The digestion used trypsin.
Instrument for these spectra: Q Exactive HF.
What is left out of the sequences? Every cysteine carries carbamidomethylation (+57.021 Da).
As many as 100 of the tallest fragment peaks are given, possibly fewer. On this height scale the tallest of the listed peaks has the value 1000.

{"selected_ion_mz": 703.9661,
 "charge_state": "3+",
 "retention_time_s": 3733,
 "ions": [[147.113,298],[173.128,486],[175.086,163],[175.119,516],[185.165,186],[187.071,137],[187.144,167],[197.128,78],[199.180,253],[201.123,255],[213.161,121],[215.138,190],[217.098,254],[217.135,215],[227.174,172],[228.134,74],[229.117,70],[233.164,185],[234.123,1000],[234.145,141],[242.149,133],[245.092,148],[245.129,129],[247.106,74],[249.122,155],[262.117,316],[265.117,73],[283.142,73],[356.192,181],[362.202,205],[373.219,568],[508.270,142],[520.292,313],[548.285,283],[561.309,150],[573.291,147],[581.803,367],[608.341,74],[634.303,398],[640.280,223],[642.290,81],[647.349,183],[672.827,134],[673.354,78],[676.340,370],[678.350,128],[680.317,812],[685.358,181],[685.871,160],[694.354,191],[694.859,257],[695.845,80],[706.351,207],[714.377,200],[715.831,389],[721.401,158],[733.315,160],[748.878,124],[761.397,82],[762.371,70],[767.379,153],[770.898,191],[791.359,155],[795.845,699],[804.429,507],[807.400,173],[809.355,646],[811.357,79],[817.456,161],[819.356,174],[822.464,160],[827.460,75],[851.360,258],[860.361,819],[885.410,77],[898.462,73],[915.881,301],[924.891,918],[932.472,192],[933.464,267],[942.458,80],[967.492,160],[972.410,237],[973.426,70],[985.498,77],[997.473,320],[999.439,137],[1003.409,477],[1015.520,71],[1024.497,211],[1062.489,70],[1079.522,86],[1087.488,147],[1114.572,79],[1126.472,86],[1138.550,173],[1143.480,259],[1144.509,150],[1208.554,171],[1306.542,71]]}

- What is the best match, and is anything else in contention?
  NFEECYYEALDDETRR
Conf.: confident, 99%

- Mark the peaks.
  175.119	y1
561.309	y4
676.340	y5
791.359	y6
634.303	y10²⁺
715.831	y11²⁺
795.845	y12²⁺
860.361	y13²⁺
924.891	y14²⁺
262.117	b2
1087.488	y9-NH3
851.360	y13-H2O²⁺
915.881	y14-H2O²⁺
245.092	b2-NH3
234.123	a2
Further peaks fit a co-eluting peptide: SIEM[Oxidation]DGLVWGASK, charge 2, m/z 704.85; its peaks: y1 147.113, b2 201.123, y2 234.145, y4 362.202, y5 548.285, y6 647.349, y8 817.456, y10 1079.522, y11 1208.554